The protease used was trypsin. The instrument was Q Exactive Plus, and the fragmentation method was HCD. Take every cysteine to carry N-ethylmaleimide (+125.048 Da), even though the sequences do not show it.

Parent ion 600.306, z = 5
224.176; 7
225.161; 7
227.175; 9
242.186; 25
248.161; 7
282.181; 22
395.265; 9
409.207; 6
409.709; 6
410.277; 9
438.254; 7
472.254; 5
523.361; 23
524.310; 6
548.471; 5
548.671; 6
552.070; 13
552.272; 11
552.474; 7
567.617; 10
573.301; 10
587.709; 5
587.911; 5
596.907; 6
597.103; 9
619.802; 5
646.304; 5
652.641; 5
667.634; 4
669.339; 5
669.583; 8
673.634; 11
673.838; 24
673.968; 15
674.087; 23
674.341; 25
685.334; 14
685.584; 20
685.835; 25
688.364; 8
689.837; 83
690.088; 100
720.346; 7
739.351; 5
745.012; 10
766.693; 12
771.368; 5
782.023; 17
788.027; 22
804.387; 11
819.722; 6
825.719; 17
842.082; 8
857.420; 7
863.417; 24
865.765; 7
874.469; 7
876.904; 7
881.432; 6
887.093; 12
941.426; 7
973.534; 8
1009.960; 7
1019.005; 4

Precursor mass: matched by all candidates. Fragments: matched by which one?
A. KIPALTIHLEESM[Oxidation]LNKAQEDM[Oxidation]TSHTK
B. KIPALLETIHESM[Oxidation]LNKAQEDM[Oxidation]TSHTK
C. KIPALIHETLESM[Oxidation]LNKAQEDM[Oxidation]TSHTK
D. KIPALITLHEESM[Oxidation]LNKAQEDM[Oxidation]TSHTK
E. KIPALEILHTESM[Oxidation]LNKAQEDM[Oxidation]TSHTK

Option B, KIPALLETIHESM[Oxidation]LNKAQEDM[Oxidation]TSHTK. Matching b and y ions: 13 for A, 17 for B, 14 for C, 14 for D and 14 for E.

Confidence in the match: 0.99
Ions assigned:
248.161,y2+ +TK
472.254,y4+ +SH
573.301,y5+ +T
720.346,y6+ +M[Oxidation]
646.304,y11++
876.904,y15++
941.426,y16++ +E
1009.960,y17++ +H
673.634,y17+++
745.012,y19+++ +TI
788.027,y20+++ +E
825.719,y21+++ +L
863.417,y22+++ +L
887.093,y23+++ +A
552.070,y24^5 +P
242.186,b2+ +KI
410.277,b4+ +PA
523.361,b5+ +L
771.368,y7-CH4SO+
224.176,b2-H2O+
225.161,b2-NH3+
596.907,prec-NH3^5
282.181,int IPA
395.265,int IPAL
524.310,int PALLE
552.272,y24^5 iso1
552.474,y24^5 iso2
597.103,prec-NH3^5 iso1
673.968,y17+++ iso1